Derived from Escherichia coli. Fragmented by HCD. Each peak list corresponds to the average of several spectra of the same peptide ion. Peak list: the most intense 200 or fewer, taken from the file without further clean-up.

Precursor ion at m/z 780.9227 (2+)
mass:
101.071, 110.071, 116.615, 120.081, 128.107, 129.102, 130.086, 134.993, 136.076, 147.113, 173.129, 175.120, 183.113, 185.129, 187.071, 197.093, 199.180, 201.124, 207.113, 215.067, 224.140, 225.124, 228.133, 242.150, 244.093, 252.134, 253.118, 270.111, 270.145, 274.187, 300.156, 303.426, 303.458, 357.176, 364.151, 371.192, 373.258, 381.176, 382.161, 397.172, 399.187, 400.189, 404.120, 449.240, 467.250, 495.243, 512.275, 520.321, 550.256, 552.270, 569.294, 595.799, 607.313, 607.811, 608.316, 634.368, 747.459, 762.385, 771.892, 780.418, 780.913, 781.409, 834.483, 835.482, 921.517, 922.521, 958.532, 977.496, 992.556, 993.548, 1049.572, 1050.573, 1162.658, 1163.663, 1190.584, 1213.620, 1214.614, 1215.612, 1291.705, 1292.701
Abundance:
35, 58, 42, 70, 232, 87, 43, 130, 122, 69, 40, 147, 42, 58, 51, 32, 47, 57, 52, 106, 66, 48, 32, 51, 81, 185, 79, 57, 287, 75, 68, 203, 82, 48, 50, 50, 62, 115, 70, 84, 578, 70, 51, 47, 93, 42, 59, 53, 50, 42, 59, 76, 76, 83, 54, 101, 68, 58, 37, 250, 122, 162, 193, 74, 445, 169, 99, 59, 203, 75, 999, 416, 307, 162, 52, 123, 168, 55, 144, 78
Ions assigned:
mz,ion
175.120,y1 +R
274.187,y2 +V
373.258,y3 +V
520.321,y4 +F
634.368,y5 +N
747.459,y6 +I
834.483,y7 +S
921.517,y8 +S
992.556,y9 +A
1049.572,y10 +G
1162.658,y11 +L
1291.705,y12 +E
270.145,b2 +(+42.01)-LN
399.187,b3 +E
512.275,b4 +L
569.294,b5 +G
252.134,b2-H2O
253.118,b2-NH3
381.176,b3-H2O
382.161,b3-NH3
495.243,b4-NH3
552.270,b5-NH3
128.107,a1
242.150,a2
371.192,a3
780.913,precursor²⁺
173.129,internal SI-CO
183.113,internal SI-H2O
201.124,internal SI
228.133,internal IN
244.093,internal NE
300.156,internal ELG
357.176,internal NEL
120.081,Imm-F
400.189,b3 13C
781.409,precursor²⁺ 13C
835.482,y7 13C
922.521,y8 13C
993.548,y9 13C
1050.573,y10 13C
1163.663,y11 13C
1292.701,y12 13C
Suggested sequence: (+42.01)-LNELGASSINFVVR (secure)
Matched intensity: 68%; Cleavages seen: 12 of 13; Protein: Small-conductance mechanosensitive channel (mscS, P0C0S1); Residues whose order the peaks leave open: L1-N2